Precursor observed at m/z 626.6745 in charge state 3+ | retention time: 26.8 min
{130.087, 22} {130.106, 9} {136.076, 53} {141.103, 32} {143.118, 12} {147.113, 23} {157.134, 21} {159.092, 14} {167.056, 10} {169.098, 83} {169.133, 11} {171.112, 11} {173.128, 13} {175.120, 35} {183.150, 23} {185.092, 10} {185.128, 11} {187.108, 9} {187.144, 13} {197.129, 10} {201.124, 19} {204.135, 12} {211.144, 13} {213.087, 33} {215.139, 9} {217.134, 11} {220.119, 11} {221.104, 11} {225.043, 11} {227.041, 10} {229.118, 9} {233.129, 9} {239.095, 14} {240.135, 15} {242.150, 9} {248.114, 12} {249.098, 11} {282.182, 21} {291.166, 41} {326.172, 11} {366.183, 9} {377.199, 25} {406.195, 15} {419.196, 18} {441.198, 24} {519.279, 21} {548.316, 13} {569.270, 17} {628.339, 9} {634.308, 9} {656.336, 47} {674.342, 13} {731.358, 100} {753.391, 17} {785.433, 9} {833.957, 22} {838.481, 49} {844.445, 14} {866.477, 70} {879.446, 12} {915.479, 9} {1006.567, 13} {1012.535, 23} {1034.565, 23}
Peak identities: 147.113 [y1 +K], 204.135 [y2 +G], 291.166 [y3 +S], 406.195 [y4 +D], 519.279 [y5 +L], 634.308 [y6 +D], 731.358 [y7 +P], 366.183 [y7++], 844.445 [y8 +L], 915.479 [y9 +A], 1012.535 [y10 +P], 185.128 [b2 +AL], 656.336 [b6], 753.391 [b7 +P], 377.199 [b7++], 866.477 [b8 +L], 1034.565 [b10 +PA], 130.087 [y1-NH3], 187.108 [y2-NH3], 220.119 [b4-NH3++], 157.134 [a2], 628.339 [a6], 838.481 [a8], 1006.567 [a10], 141.103 [int(PA-CO)], 169.098 [int(PA)], 183.150 [int(PL-CO)], 185.092 [int(PD-CO)], 201.124 [int(LD-CO)], 211.144 [int(PL)], 213.087 [int(PD)], 229.118 [int(LD)], 282.182 [int(LPA)], 326.172 [int(LPD)], 441.198 [int(PDLD)]
Plausible peptides:
1. ALDRAEPLPALPDLDSGK, probability 0.99
Chemical formula: C82H136N22O28 | Matched intensity: 68% | Cleavages seen: 13 of 17 | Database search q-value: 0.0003 | Protein match: Uncharacterized protein (NITMOv2_0316, A0A0K2G7A8) | Taxon: Nitrospira moscoviensis | Measured neutral mass: 1877.002 Da | Order not fixed by the main ion series: A1-L2, D3-E6

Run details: The sample was obtained from Nitrospira moscoviensis. Sample conditions: strain: M-1; genome: NZ_CP011801.1; material: cells; medium: NOB mineral salts medium with nitrite; setting: membrane bioreactor, steady state; extract: membrane protein fraction (DDM solubilised). enzyme=trypsin. Data were collected on Q Exactive.